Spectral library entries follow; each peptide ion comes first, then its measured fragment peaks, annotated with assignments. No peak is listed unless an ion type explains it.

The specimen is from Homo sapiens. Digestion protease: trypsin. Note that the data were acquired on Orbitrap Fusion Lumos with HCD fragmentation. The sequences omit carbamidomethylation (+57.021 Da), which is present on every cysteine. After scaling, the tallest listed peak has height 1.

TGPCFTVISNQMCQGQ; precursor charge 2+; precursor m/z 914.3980
147.08 (Intensität 0.49) = y1, 187.07 (Intensität 0.37) = y2-NH3, 204.10 (Intensität 0.59) = y2, 228.13 (Intensität 0.24) = a3, 314.15 (Intensität 0.60) = y3-H2O, 315.11 (Intensität 0.26) = internal GPC, 315.13 (Intensität 0.39) = y3-NH3, 330.14 (Intensität 0.38) = internal SNQ
332.16 (Intensität 0.29) = y3, 346.12 (Intensität 0.44) = internal CQG, 420.14 (Intensität 0.38) = internal QMC, 475.16 (Intensität 0.57) = y4-NH3, 492.19 (Intensität 0.98) = y4, 535.23 (Intensität 0.36) = a5, 545.22 (Intensität 0.32) = b5-H2O, 563.23 (Intensität 0.36) = b5
623.23 (Intensität 0.31) = y5, 646.27 (Intensität 0.45) = b6-H2O, 664.28 (Intensität 0.29) = b6, 745.33 (Intensität 1.00) = b7-H2O, 763.35 (Intensität 0.64) = b7, 858.42 (Intensität 0.50) = b8-H2O, 876.43 (Intensität 0.57) = b8, 952.36 (Intensität 0.27) = y8
1205.56 (Intensität 0.33) = b11
Reliability: very high, 99%

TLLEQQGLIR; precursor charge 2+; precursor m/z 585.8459
175.12 (Intensität 0.15) = y1, 187.14 (Intensität 1.00) = a2, 199.18 (Intensität 0.04) = internal LL-CO, 215.14 (Intensität 0.72) = b2, 227.18 (Intensität 0.02) = internal LL, 243.13 (Intensität 0.12) = internal LE, 257.12 (Intensität 0.02) = internal QQ, 288.20 (Intensität 0.10) = y2
328.22 (Intensität 0.11) = b3, 357.72 (Intensität 0.04) = y6(2+), 371.19 (Intensität 0.03) = internal LEQ, 401.29 (Intensität 0.03) = y3, 457.27 (Intensität 0.03) = b4, 458.31 (Intensität 0.21) = y4, 470.27 (Intensität 0.02) = y8-NH3(2+), 478.78 (Intensität 0.08) = y8(2+)
697.40 (Intensität 0.07) = y6-NH3, 714.43 (Intensität 0.52) = y6, 825.46 (Intensität 0.06) = y7-H2O, 826.45 (Intensität 0.04) = y7-NH3, 843.47 (Intensität 0.75) = y7, 939.53 (Intensität 0.05) = y8-NH3, 956.55 (Intensität 0.98) = y8
Reliability: very high, 99%

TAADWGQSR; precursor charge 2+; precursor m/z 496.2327
101.07 (Intensität 0.11) = immonium Q, 145.10 (Intensität 0.82) = a2, 155.08 (Intensität 0.06) = b2-H2O, 159.09 (Intensität 0.10) = immonium W, 173.09 (Intensität 0.67) = b2, 175.12 (Intensität 0.19) = y1, 226.12 (Intensität 0.05) = b3-H2O, 244.13 (Intensität 0.10) = b3
262.15 (Intensität 0.05) = y2, 308.65 (Intensität 0.06) = y5-NH3(2+), 317.16 (Intensität 0.05) = y5(2+), 359.16 (Intensität 0.07) = b4, 390.21 (Intensität 0.05) = y3, 447.23 (Intensität 0.49) = y4, 633.31 (Intensität 0.80) = y5, 748.34 (Intensität 0.55) = y6
819.37 (Intensität 1.00) = y7, 890.41 (Intensität 0.11) = y8
Reliability: very high, 99%

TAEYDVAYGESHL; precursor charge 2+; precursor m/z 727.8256
136.08 (Intensität 0.14) = immonium Y, 145.10 (Intensität 0.79) = a2, 155.08 (Intensität 0.06) = b2-H2O, 173.09 (Intensität 0.96) = b2, 201.09 (Intensität 0.13) = internal AE, 225.10 (Intensität 0.14) = internal SH, 251.15 (Intensität 0.06) = y2-H2O, 265.12 (Intensität 0.16) = internal EY-CO
269.16 (Intensität 0.43) = y2, 274.14 (Intensität 0.04) = a3, 275.10 (Intensität 0.12) = internal EY-H2O, 279.10 (Intensität 0.08) = internal YD, 284.12 (Intensität 0.08) = b3-H2O, 286.14 (Intensität 0.04) = internal DVA, 293.11 (Intensität 0.06) = internal EY, 302.13 (Intensität 0.57) = b3
338.18 (Intensität 0.05) = y3-H2O, 356.19 (Intensität 0.38) = y3, 378.17 (Intensität 0.05) = internal YDV, 390.13 (Intensität 0.22) = internal EYD-H2O, 408.14 (Intensität 0.16) = internal EYD, 411.16 (Intensität 0.08) = internal GESH, 437.20 (Intensität 0.05) = a4, 449.20 (Intensität 0.05) = internal YDVA
465.20 (Intensität 0.05) = b4, 479.18 (Intensität 0.08) = internal AEYD, 485.24 (Intensität 0.09) = y4, 524.25 (Intensität 0.06) = y5-H2O, 542.26 (Intensität 0.62) = y5, 562.21 (Intensität 0.09) = b5-H2O, 580.23 (Intensität 0.12) = b5, 661.28 (Intensität 0.05) = b6-H2O
687.31 (Intensität 0.07) = y6-H2O, 705.32 (Intensität 0.73) = y6, 758.35 (Intensität 0.08) = y7-H2O, 776.36 (Intensität 1.00) = y7, 857.42 (Intensität 0.04) = y8-H2O, 875.43 (Intensität 0.47) = y8, 972.45 (Intensität 0.06) = y9-H2O, 990.45 (Intensität 0.63) = y9
1135.51 (Intensität 0.05) = y10-H2O, 1153.52 (Intensität 0.54) = y10, 1264.55 (Intensität 0.08) = y11-H2O, 1282.56 (Intensität 0.27) = y11
Reliability: very high, 99%